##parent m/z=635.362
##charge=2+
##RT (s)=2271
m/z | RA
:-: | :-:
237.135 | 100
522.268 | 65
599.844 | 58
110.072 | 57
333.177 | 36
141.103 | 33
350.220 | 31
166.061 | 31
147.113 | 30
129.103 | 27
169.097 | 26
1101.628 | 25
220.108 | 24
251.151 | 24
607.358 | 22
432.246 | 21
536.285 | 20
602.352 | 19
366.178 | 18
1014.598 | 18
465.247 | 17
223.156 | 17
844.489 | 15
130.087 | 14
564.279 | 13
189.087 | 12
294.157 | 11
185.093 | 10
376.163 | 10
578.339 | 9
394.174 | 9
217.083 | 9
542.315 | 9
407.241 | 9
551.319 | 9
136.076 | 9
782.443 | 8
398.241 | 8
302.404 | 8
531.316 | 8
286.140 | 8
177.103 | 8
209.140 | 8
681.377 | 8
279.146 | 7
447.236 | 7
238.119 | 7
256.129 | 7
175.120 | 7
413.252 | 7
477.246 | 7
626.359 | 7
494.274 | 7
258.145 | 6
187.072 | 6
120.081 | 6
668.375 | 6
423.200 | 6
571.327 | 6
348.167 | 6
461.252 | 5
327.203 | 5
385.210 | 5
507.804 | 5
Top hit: APSGLK[+114.0429]AVVGEK
Estimated probability: 99%
Molecular formula: C55H96N16O18; Explained intensity: 39%; Backbone bonds with an ion: 9 of 11; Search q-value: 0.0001; Organism: Homo sapiens; Precursor neutral mass: 1268.709 Da; Order not fixed by the main ion series: G4-L5, G10-E11
Ion assignments:
- y1, 147.11
- y3, 333.18
- y4, 432.25
- y5, 531.32
- y6, 602.35
- y7, 844.49
- y9, 1014.60
- y9++, 507.80
- y10, 1101.63
- y10++, 551.32
- y11++, 599.84
- b2, 169.10
- b3, 256.13
- b6, 668.38
- y1-H2O, 129.10
- y1-NH3, 130.09
- y2-H2O, 258.15
- y10-H2O++, 542.32
- b3-H2O, 238.12
- a2, 141.10
- parent-H2O++, 626.36
- int VGE, 286.14
- int AVVG, 327.20
- int VVGE, 385.21
- int GLK[+114.0429], 413.25

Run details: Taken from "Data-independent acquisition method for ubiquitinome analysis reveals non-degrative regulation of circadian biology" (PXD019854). The specimen is from Homo sapiens. Sample conditions: strain: U2OS; material: cells; treatment: MG132 (proteasome inhibitor); dose: 10 µM; time: 4 h; medium: DMEM with 10% fetal bovine serum; extract: diGly (K-ε-GG) antibody enrichment; fraction: pool P2. Protein digestion was performed with trypsin. The spectra come from Q Exactive, and fragmentation was by HCD.